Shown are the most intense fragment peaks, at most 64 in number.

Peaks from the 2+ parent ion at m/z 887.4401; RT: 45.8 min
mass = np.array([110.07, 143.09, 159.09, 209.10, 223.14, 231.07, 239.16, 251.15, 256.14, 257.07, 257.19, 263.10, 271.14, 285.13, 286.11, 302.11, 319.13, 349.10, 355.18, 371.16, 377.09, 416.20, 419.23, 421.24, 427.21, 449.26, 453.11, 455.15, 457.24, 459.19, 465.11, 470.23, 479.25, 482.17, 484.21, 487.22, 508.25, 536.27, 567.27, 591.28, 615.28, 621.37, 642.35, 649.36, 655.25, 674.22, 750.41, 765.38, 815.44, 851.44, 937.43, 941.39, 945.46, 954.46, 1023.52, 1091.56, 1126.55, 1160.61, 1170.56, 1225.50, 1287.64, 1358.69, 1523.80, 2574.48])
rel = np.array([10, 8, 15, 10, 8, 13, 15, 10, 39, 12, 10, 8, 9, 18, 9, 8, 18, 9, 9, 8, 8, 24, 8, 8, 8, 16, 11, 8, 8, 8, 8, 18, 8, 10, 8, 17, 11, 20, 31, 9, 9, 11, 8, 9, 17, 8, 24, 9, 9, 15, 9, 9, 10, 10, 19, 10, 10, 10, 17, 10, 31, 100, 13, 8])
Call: DGLLHITTCSFVAPWN (confidence 0.99)
Modifications: none
Calculated mass: 1772.8556 Da
Precursor mass error: +5.7 ppm
Source protein: Metalloproteinase inhibitor 1 (TIMP1, P01033)
Location: 114-129
Species: Homo sapiens
Assignments:
ion	m/z
b13+	1358.69
b12+	1287.64
b7+	750.41
y3+	416.20
b5+	536.27
b10-H2O+	1023.52
y2+	319.13
b11-H2O+	1170.56
y4+	487.22
b8+	851.44
Imm-W	159.09
a6+	621.37
Imm-H	110.07
b9+	954.46
b6+	649.36
y2-NH3+	302.11

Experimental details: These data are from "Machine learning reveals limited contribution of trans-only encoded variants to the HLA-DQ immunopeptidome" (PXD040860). Species: Homo sapiens. Conditions of this sample: run type: fraction series; strain: IHW09052; material: HLA-homozygous B lymphoblastoid cells; medium: RPMI with 15% fetal bovine serum and sodium pyruvate; extract: HLA-DQ-bound peptides (SPVL3 antibody affinity eluate); fraction: RP-HPLC fraction 26. The peptides under study were measured in the absence of a protease digestion step. The spectra were recorded on TripleTOF 5600.